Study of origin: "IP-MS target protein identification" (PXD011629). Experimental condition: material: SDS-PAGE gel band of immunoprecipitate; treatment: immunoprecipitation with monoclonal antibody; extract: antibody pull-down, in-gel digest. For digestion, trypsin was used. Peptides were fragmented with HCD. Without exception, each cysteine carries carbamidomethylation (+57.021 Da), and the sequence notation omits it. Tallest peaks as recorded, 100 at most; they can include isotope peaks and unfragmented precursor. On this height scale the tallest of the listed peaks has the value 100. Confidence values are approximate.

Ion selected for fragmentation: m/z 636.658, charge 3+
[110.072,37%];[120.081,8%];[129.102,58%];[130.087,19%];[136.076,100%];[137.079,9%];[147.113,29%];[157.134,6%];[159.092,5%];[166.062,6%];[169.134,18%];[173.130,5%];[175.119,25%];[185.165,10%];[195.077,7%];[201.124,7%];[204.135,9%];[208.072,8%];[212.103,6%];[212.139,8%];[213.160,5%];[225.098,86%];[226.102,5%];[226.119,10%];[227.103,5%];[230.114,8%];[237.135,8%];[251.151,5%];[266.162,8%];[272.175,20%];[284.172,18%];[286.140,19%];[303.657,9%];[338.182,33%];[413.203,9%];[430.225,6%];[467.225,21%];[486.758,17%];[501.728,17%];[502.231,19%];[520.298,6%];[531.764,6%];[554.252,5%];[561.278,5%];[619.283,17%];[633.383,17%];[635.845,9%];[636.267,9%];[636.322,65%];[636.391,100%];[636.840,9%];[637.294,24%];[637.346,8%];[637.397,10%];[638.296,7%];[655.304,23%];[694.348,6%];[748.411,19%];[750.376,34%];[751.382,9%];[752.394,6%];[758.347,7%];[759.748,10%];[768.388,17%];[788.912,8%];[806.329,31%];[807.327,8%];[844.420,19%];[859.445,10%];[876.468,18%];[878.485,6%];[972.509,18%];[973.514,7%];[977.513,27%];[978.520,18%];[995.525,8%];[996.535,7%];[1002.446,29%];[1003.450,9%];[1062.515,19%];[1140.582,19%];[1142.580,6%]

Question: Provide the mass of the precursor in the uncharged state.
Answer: Using (m/z − 1.00728) × 3, the mass is 1906.952 Da.

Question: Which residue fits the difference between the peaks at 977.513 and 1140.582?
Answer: The distance between the peaks is 163.069, which fits the residue mass of tyrosine (Y), 163.063.

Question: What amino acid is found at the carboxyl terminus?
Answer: Lysine, symbol K.

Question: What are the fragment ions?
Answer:
ion	m/z
y1 +K	147.113
y2 +H	284.172
y4 +HV	520.298
y5 +L	633.383
y6 +D	748.411
y7 +Q	876.468
y8 +T	977.513
y9 +Y	1140.582
b2 +SH	225.098
b3 +L	338.182
b4 +E	467.225
b5 +S	554.252
b6 +T	655.304
b7 +I	768.388
y1-H2O	129.102
y1-NH3	130.087
y2-H2O	266.162
y7-NH3	859.445
y7-NH3^2	430.225
b7-H2O	750.376
internal TQ-H2O	212.103
internal TQ	230.114
internal HV	237.135
internal HL	251.151
imm H	110.072
imm Y	136.076
imm Y iso1	137.079
b2 iso1	226.102
b7-H2O iso1	751.382
y8 iso1	978.520

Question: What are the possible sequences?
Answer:
1. SHLESTIYTQDLHVHK (confident)